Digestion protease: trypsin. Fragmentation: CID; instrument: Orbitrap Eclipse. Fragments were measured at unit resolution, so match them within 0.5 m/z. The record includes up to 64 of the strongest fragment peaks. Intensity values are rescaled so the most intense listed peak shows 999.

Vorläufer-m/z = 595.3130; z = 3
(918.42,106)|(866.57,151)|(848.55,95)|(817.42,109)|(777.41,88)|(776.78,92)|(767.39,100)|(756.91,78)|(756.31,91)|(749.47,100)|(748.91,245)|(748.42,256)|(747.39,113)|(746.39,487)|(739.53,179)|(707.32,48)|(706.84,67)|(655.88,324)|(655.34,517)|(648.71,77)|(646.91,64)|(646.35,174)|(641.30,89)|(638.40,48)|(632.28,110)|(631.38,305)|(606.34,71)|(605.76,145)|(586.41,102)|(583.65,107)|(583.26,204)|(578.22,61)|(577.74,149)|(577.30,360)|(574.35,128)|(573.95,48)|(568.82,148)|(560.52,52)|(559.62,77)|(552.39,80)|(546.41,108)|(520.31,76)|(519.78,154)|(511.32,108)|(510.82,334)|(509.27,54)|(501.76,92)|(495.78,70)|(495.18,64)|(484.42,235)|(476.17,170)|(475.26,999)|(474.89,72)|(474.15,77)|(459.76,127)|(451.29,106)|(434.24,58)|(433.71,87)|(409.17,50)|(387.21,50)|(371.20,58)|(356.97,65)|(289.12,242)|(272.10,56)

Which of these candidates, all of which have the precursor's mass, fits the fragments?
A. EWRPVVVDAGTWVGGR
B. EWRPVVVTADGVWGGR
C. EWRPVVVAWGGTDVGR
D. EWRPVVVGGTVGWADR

The answer is EWRPVVVTADGVWGGR, option B. Matched b and y ion counts: 12 for A, 21 for B, 8 for C and 7 for D.

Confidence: 99%
Ions assigned:
289.12,y3
475.26,y4
574.35,y5
631.38,y6
746.39,y7
817.42,y8
409.17,y8(2+)
918.42,y9
459.76,y9(2+)
509.27,y10(2+)
767.39,b6
866.57,b7
433.71,b7(2+)
484.42,b8(2+)
519.78,b9(2+)
577.30,b10(2+)
605.76,b11(2+)
655.34,b12(2+)
748.42,b13(2+)
848.55,b7-H2O
510.82,b9-H2O(2+)
646.35,b12-H2O(2+)
739.53,b13-H2O(2+) or a6
476.17,y4 isotope
632.28,y6 isotope
747.39,y7 isotope